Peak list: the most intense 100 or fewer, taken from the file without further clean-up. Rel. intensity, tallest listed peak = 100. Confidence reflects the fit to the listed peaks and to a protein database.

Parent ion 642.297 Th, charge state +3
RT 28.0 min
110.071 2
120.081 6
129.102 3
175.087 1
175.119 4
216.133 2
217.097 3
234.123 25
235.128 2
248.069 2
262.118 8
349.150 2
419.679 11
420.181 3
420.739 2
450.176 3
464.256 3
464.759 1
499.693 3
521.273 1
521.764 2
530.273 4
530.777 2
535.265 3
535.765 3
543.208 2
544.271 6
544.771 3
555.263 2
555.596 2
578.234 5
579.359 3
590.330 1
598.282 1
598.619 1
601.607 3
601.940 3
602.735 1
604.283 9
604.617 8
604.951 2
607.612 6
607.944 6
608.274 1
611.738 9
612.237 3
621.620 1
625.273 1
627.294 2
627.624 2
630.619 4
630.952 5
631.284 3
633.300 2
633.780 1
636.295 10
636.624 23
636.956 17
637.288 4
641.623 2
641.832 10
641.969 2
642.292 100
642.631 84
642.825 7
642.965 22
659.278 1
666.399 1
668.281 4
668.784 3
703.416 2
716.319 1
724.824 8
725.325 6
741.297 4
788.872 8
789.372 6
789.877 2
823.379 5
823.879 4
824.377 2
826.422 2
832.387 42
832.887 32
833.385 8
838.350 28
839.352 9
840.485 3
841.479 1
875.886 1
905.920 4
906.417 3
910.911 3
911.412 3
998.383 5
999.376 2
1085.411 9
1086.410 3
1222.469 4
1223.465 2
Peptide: NFSKLLHSC[+57.0215]PYQC[+57.0215]DR
Estimated confidence: confident
Theoretical neutral mass: 1923.8720 Da | Explained intensity: 86% | Bond coverage: 13 of 14 | Measured neutral mass: 1923.869 Da
Identified fragments: 175.12 [y1], 450.18 [y3], 578.23 [y4], 741.30 [y5], 838.35 [y6], 419.68 [y6++], 998.38 [y7], 499.69 [y7++], 1085.41 [y8], 543.21 [y8++], 1222.47 [y9], 611.74 [y9++], 668.28 [y10++], 724.82 [y11++], 788.87 [y12++], 832.39 [y13++], 555.26 [y13+++], 905.92 [y14++], 604.28 [y14+++], 262.12 [b2], 349.15 [b3], 590.33 [b5], 703.42 [b6], 420.74 [b7++], 464.26 [b8++], 544.27 [b9++], 875.89 [b14++], 602.74 [y9-H2O++], 659.28 [y10-H2O++], 823.38 [y13-H2O++], 535.27 [b9-H2O++], 234.12 [a2], 636.30 [p-H2O+++], 636.62 [p-NH3+++], 642.29 [p+++], 216.13 [internal-SK], 248.07 [internal-SC[+57.0215]], 110.07 [H immonium], 120.08 [F immonium], 235.13 [a2 isotope], 420.18 [y6++ isotope], 464.76 [b8++ isotope], 535.77 [b9-H2O++ isotope], 544.77 [b9++ isotope], 555.60 [y13+++ isotope], 604.62 [y14+++ isotope], 604.95 [y14+++ 2nd isotope], 612.24 [y9++ isotope], 636.96 [p-NH3+++ isotope], 637.29 [p-NH3+++ 2nd isotope], 642.63 [p+++ isotope], 642.97 [p+++ 2nd isotope], 668.78 [y10++ isotope], 725.33 [y11++ isotope], 789.37 [y12++ isotope], 789.88 [y12++ 2nd isotope], 823.88 [y13-H2O++ isotope], 824.38 [y13-H2O++ 2nd isotope], 832.89 [y13++ isotope], 833.39 [y13++ 2nd isotope], 839.35 [y6 isotope], 906.42 [y14++ isotope], 1086.41 [y8 isotope], 1223.47 [y9 isotope]

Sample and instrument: Sample details: run type: standard. Which fragmentation method? HCD. Origin: chemical peptide synthesis.